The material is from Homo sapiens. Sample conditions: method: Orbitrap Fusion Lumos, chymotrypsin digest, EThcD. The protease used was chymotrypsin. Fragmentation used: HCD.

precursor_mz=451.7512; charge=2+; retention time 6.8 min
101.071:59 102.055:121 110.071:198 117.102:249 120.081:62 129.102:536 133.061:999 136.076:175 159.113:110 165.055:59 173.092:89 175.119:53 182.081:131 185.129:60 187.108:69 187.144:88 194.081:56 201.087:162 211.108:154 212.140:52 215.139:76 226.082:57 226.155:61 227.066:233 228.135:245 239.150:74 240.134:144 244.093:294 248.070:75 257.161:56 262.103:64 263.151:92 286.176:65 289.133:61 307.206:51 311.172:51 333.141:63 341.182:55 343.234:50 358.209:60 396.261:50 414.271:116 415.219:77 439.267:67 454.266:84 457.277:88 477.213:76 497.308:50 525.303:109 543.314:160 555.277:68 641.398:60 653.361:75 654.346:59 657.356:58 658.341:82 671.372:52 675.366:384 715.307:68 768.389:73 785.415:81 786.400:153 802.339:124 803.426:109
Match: VQKTIAEN (prob. 99%)
Mods: none
Chemical formula: C38H67N11O14
Theoretical neutral mass: 901.4869 Da
Precursor mass error: +1.1 ppm
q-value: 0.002
Explained peaks: immonium Q (101.071) | immonium E (102.055) | y1 (133.061) | b2-NH3 (211.108) | b2 (228.135) | y2-H2O (244.093) | y2 (262.103) | int(TIA) (286.176) | y3 (333.141) | int(KTI) (343.234) | int(QKT) (358.209) | int(KTIA) (414.271) | int(TIAE) (415.219) | b4-H2O (439.267) | b4 (457.277) | b6 (641.398) | y6-H2O (657.356) | y6-NH3 (658.341) | y6 (675.366) | y7-H2O (785.415) | y7-NH3 (786.400) | y7 (803.426)